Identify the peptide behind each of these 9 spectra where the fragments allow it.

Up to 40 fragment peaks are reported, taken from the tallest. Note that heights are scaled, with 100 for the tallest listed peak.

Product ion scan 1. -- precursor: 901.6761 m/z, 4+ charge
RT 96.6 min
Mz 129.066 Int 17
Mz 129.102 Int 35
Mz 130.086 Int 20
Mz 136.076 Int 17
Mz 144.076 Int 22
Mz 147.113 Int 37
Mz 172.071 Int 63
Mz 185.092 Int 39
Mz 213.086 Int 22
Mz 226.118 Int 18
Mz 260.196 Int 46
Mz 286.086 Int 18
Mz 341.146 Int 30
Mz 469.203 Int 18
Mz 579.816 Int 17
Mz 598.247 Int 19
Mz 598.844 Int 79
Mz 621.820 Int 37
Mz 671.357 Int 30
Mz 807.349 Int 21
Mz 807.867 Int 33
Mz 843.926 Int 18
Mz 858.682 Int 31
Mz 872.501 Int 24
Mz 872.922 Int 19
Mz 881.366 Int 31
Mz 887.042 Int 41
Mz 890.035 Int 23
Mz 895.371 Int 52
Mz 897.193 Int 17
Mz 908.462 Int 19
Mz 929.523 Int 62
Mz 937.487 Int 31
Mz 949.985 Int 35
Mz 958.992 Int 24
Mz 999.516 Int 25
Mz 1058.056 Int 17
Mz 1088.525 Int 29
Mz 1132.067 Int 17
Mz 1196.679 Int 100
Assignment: DPQQEDFLQGRM(+15.99)PGN(+0.98)PYSSNEPGIGPLMRDIK
Confidence: less likely
Alternatives: none in contention
Identified fragments: 129.102 [y1-H2O], 130.086 [y1-NH3], 136.076 [immonium Y], 147.113 [y1], 185.092 [a2], 213.086 [b2], 226.118 [int(PQ)], 260.196 [y2], 341.146 [b3], 469.203 [b4], 598.247 [b5], 598.844 [y11^2], 872.501 [y7], 872.922 [y31^4], 929.523 [y8], 1088.525 [y29^3], 1196.679 [y11]

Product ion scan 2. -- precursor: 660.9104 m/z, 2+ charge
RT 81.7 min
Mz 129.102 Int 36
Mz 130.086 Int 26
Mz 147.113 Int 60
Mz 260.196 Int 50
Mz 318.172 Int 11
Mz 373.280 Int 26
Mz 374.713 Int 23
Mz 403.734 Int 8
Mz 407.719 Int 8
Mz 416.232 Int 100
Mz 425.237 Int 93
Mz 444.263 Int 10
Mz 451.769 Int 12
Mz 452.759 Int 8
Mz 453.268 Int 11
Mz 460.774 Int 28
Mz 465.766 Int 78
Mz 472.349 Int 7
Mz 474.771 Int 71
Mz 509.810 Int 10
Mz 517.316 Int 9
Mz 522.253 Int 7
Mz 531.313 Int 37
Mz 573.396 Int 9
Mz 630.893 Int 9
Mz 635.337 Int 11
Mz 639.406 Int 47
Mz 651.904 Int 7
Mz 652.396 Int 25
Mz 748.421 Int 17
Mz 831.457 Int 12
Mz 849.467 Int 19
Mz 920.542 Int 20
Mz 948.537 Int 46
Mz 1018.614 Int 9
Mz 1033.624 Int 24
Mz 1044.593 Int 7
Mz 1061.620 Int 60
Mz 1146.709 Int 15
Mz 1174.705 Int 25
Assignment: (+43.01)-QGRHLLTVLLK
Confidence: less likely
Alternatives: none in contention
Identified fragments: 129.102 [y1-H2O], 130.086 [y1-NH3], 147.113 [y1], 260.196 [y2], 318.172 [b5^2], 373.280 [y3], 374.713 [b6^2], 416.232 [b7-H2O^2], 425.237 [b7^2], 465.766 [b8-H2O^2], 472.349 [y4], 474.771 [b8^2], 522.253 [b4], 531.313 [b9^2], 573.396 [y5], 635.337 [b5], 651.904 [parent-H2O^2], 652.396 [parent-NH3^2], 748.421 [b6], 831.457 [b7-H2O], 849.467 [b7], 920.542 [a8], 948.537 [b8], 1033.624 [a9], 1044.593 [b9-NH3], 1061.620 [b9], 1146.709 [a10], 1174.705 [b10]

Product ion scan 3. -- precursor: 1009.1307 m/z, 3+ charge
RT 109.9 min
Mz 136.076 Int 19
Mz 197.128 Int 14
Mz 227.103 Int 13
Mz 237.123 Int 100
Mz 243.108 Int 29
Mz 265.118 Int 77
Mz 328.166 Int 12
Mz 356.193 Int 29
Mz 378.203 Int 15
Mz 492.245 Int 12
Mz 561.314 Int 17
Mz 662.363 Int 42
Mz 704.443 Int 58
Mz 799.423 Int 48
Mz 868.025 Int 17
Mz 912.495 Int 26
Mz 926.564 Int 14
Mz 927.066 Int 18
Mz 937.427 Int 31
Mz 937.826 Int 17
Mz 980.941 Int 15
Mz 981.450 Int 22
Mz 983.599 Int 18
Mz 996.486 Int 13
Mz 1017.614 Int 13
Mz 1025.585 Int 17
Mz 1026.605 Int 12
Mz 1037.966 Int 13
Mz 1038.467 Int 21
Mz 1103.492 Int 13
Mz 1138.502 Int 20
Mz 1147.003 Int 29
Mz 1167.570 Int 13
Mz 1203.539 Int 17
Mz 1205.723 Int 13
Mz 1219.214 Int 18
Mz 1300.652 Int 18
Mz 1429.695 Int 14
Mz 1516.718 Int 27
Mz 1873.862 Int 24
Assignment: TYINQLSMNSPEMSEC(+57.02)DILHTLRWS
Confidence: almost certain
Alternatives: none in contention
Peptide ends: one end was not made by the enzyme
Identified fragments: 136.076 [immonium Y], 227.103 [int(PE)], 237.123 [a2], 243.108 [int(NQ)], 265.118 [b2], 356.193 [int(INQ)], 378.203 [b3], 492.245 [b4], 561.314 [y4], 662.363 [y5], 799.423 [y6], 912.495 [y7], 937.427 [y15^2], 980.941 [y16^2], 981.450 [y16^2 13C], 1025.585 [y8], 1037.966 [y17^2], 1038.467 [y17^2 13C], 1103.492 [y18^2], 1138.502 [y19-NH3^2], 1147.003 [y19^2], 1203.539 [y20^2], 1300.652 [y10], 1429.695 [y11], 1516.718 [y12], 1873.862 [y15]

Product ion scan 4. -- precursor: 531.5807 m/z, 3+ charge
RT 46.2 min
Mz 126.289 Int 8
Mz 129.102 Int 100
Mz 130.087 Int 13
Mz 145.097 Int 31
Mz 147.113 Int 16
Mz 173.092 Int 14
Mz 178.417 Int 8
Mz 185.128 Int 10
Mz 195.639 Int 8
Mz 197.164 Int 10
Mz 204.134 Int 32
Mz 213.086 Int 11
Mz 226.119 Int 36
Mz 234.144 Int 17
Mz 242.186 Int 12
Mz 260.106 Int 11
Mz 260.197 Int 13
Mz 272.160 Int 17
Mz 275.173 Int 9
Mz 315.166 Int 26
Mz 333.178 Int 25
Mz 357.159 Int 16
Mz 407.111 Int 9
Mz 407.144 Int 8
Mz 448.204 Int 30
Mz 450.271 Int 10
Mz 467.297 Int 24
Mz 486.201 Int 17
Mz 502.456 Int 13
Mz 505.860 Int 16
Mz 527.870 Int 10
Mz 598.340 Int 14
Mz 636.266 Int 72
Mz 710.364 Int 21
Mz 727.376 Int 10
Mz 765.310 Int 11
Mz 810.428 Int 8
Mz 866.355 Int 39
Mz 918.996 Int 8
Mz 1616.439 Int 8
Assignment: KLPQMETEGMDEGK
Confidence: almost certain
Alternatives: none in contention
Peptide ends: one end was not made by the enzyme
Identified fragments: 129.102 [y1-H2O], 130.087 [y1-NH3], 147.113 [y1], 204.134 [y2], 226.119 [int(PQ)], 242.186 [b2], 260.106 [int(QM)], 315.166 [y3-H2O], 333.178 [y3], 357.159 [int(PQM)], 448.204 [y4], 450.271 [b4-NH3], 467.297 [b4], 486.201 [int(PQME)], 598.340 [b5], 636.266 [y6], 727.376 [b6], 765.310 [y7], 866.355 [y8]

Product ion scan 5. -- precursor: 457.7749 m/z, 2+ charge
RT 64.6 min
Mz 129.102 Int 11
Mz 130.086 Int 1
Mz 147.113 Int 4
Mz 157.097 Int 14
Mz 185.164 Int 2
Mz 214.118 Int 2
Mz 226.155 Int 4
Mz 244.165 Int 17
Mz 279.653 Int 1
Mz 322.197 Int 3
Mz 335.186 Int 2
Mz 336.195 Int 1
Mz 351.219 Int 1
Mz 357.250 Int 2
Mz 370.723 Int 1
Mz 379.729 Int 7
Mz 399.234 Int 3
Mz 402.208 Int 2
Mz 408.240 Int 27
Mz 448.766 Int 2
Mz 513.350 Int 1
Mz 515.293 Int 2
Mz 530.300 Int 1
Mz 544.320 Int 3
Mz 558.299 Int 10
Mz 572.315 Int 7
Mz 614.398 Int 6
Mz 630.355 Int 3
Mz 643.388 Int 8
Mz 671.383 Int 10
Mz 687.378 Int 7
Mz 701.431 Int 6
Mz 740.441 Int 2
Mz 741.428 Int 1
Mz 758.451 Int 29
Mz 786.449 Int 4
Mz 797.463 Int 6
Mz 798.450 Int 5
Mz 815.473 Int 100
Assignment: VGGSTRIPK
Confidence: almost certain
Alternatives: none in contention
Peptide ends: one end was not made by the enzyme
Identified fragments: 129.102 [a2], 130.086 [y1-NH3], 147.113 [y1], 157.097 [b2], 214.118 [b3], 226.155 [y2-H2O], 244.165 [y2], 279.653 [b6^2], 336.195 [b7^2], 351.219 [y6^2], 357.250 [y3], 370.723 [y7-H2O^2], 379.729 [y7^2], 399.234 [y8-H2O^2], 402.208 [int(GSTR)], 408.240 [y8^2], 448.766 [parent-H2O^2], 513.350 [y4], 558.299 [b6], 614.398 [y5], 643.388 [a7], 671.383 [b7], 701.431 [y6], 740.441 [y7-H2O], 741.428 [y7-NH3], 758.451 [y7], 797.463 [y8-H2O], 798.450 [y8-NH3], 815.473 [y8]

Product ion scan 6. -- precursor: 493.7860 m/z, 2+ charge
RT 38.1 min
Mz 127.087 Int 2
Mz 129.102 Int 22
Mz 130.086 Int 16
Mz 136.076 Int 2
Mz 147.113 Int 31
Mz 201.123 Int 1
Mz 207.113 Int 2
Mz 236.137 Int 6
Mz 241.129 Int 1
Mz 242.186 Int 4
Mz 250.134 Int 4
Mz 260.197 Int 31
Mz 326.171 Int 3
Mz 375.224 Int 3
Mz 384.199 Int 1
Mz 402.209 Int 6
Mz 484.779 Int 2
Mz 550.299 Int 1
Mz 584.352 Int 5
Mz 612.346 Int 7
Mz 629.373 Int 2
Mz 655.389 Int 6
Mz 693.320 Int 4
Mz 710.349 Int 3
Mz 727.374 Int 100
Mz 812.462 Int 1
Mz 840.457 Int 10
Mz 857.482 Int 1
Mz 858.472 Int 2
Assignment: (+57.02)-RTSPLDLK
Confidence: about even
Alternatives: none in contention
Identified fragments: 129.102 [y1-H2O], 130.086 [y1-NH3], 147.113 [y1], 241.129 [b4-H2O^2], 242.186 [y2-H2O], 250.134 [b4^2], 260.197 [y2], 326.171 [int(PLD)], 375.224 [y3], 384.199 [b3-H2O], 402.209 [b3], 484.779 [parent-H2O^2], 584.352 [a5], 612.346 [b5], 710.349 [b6-NH3], 727.374 [b6], 812.462 [a7], 840.457 [b7]

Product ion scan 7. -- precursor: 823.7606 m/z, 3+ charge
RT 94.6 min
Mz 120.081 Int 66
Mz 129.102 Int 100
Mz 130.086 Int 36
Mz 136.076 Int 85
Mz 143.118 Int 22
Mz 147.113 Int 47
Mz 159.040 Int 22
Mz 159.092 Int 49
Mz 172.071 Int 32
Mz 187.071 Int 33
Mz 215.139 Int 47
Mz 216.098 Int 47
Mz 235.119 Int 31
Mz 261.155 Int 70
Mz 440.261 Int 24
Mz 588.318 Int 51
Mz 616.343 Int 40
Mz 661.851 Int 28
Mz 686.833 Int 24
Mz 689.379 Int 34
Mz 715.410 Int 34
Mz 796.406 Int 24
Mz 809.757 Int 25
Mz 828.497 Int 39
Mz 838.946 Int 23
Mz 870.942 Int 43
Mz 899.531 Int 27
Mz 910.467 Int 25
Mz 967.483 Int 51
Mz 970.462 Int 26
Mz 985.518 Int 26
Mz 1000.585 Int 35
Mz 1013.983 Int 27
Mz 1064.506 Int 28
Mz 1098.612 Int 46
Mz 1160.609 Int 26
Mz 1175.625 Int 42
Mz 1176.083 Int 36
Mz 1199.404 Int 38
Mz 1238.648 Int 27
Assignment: (+43.01)-QPARYVINLPHEEIDNLYNK
Confidence: less likely
Alternatives: none in contention
Identified fragments: 129.102 [y1-H2O], 130.086 [y1-NH3], 136.076 [immonium Y], 147.113 [y1], 172.071 [b1], 261.155 [y2], 985.518 [b8], 1098.612 [b9]

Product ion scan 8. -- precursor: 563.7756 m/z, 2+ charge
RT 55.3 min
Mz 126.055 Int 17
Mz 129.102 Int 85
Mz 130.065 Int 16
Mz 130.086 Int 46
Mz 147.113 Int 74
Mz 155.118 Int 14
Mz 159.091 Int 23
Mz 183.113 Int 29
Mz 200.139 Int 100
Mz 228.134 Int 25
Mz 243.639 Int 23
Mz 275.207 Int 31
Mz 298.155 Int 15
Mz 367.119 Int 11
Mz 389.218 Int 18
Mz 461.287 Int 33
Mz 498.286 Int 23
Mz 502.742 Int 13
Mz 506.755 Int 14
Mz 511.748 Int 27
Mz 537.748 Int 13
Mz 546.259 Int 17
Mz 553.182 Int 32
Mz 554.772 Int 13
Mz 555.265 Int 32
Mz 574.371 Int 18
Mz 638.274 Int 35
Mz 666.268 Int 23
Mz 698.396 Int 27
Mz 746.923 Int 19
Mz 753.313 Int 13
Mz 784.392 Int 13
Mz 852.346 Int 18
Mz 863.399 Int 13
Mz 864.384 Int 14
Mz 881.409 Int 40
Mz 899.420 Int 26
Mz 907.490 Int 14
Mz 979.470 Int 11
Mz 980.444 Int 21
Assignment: NLDADIWKK plus an aluminium ion in place of three protons (+23.958 Da), site not determined
Confidence: highly likely
Alternatives: none in contention
Identified fragments: 129.102 [y1-H2O], 130.086 [y1-NH3], 147.113 [y1], 159.091 [immonium W], 200.139 [a2], 228.134 [b2], 275.207 [y2], 367.119 [b3], 461.287 [y3], 506.755 [y8^2], 553.182 [b5], 554.772 [parent-H2O^2], 555.265 [parent-NH3^2], 574.371 [y4], 638.274 [a6], 666.268 [b6], 852.346 [b7], 881.409 [y7-H2O], 899.420 [y7], 980.444 [b8]

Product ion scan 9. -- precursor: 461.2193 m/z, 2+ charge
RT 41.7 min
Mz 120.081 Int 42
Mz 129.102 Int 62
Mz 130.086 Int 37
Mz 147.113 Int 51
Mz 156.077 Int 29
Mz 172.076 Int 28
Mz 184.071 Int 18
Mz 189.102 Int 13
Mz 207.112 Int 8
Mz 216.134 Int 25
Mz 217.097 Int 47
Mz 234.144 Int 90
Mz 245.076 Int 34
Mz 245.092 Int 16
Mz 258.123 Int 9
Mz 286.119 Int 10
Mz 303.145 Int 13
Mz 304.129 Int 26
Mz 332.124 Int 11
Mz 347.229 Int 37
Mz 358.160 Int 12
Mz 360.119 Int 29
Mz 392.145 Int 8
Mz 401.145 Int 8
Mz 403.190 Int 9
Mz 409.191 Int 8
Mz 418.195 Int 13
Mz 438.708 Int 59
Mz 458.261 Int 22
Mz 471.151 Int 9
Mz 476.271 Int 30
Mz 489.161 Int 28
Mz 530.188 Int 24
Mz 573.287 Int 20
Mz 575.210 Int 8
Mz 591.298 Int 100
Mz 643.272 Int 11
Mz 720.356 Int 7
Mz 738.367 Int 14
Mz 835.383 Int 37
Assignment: NS(-18.01)FDELSK
Confidence: highly likely
Alternatives: none in contention
Identified fragments: 120.081 [immonium F], 129.102 [y1-H2O], 130.086 [y1-NH3], 147.113 [y1], 156.077 [a2], 184.071 [b2], 189.102 [int(S(-18.01)F-CO)], 216.134 [y2-H2O], 217.097 [int(S(-18.01)F)], 234.144 [y2], 245.076 [int(DE)], 303.145 [a3], 332.124 [int(S(-18.01)FD)], 347.229 [y3], 358.160 [int(DEL)], 392.145 [int(FDE)], 458.261 [y4-H2O], 476.271 [y4], 573.287 [y5-H2O], 575.210 [b5], 591.298 [y5], 720.356 [y6-H2O], 738.367 [y6]

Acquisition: Digestion of the proteins employed trypsin. Fragmentation: HCD; instrument: Orbitrap Exploris 480.